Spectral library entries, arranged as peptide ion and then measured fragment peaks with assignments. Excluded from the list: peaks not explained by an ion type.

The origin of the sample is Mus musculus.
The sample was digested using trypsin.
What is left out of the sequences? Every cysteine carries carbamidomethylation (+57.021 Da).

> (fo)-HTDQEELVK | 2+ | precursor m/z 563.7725
101.072,11% imm(Q);
102.055,21% imm(E);
110.072,100% imm(H);
129.102,85% y1-H2O;
130.086,56% y1-NH3;
138.066,15% a1;
147.113,91% y1;
166.061,51% b1;
230.113,39% internal QE-CO;
239.114,14% a2;
246.182,30% y2;
249.099,8% b2-H2O;
258.109,9% internal QE;
267.108,19% b2;
359.264,16% y3;
364.128,11% b3-H2O;
372.179,8% internal EEL;
382.138,10% b3;
488.312,9% y4;
510.200,14% b4;
554.767,73% parent-H2O++;
621.234,9% b5-H2O;
639.236,23% b5;
727.409,11% y6-H2O;
728.392,8% y6-NH3;
745.412,9% y6;
750.264,29% b6-H2O;
768.280,65% b6;
860.436,23% y7;
863.356,26% b7-H2O;
881.358,28% b7;
961.477,26% y8;
962.435,9% b8-H2O
Reliability: 0.85

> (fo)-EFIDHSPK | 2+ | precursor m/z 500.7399
102.055,5% imm(E);
110.072,23% imm(H);
120.081,100% imm(F);
129.102,20% y1-H2O;
130.086,9% y1-NH3;
147.113,16% y1;
157.097,4% internal SP-CO;
167.081,4% internal SP-H2O;
185.091,5% internal SP;
225.098,11% internal HS;
226.154,5% y2-H2O;
244.165,23% y2;
253.091,8% internal DH;
287.101,5% b2-H2O;
305.114,15% b2;
313.185,3% y3-H2O;
322.114,7% internal DHS-H2O;
331.197,18% y3;
340.124,18% internal DHS;
348.685,9% y6++;
366.178,3% internal IDH;
422.220,8% y7++;
450.248,11% y4-H2O;
453.208,9% internal IDHS;
468.256,17% y4;
491.733,11% parent-H2O++;
565.272,8% y5-H2O;
583.283,39% y5;
670.280,5% b5;
678.355,6% y6-H2O;
696.368,25% y6;
739.303,3% b6-H2O;
757.312,6% b6
Reliability: 0.90

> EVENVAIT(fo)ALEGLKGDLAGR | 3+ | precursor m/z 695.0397
102.055,21% a1;
157.134,11% internal AI-CO;
175.119,11% y1;
185.128,7% internal AI;
186.124,12% internal KG;
201.123,82% a2;
211.108,31% b2-H2O;
214.119,11% internal NV;
226.082,15% internal EN-H2O;
229.118,25% b2;
244.093,32% internal EN;
285.156,9% internal NVA;
296.160,6% internal AIT(fo)-H2O;
314.171,10% internal AIT(fo);
325.150,11% internal VEN-H2O;
340.151,15% b3-H2O;
343.161,16% internal VEN;
358.160,6% b3;
385.206,8% internal AIT(fo)A;
416.261,29% y4;
443.758,6% y9++;
454.191,15% b4-H2O;
455.179,7% b4-NH3;
472.203,6% b4;
553.260,21% b5-H2O;
564.823,8% y11++;
571.272,8% b5;
588.310,35% y6;
600.341,12% y12++;
655.857,39% y13-H2O++;
664.862,11% y13++;
698.398,6% y7-H2O;
716.404,29% y7;
721.403,47% y14++;
756.922,100% y15++;
806.456,19% y16++;
829.487,9% y8;
863.475,12% y17++;
886.509,51% y9;
928.000,17% y18++;
1015.552,37% y10;
1128.638,18% y11;
1199.670,10% y12;
1310.703,14% y13-H2O;
1328.724,10% y13;
1441.808,6% y14
Reliability: 0.90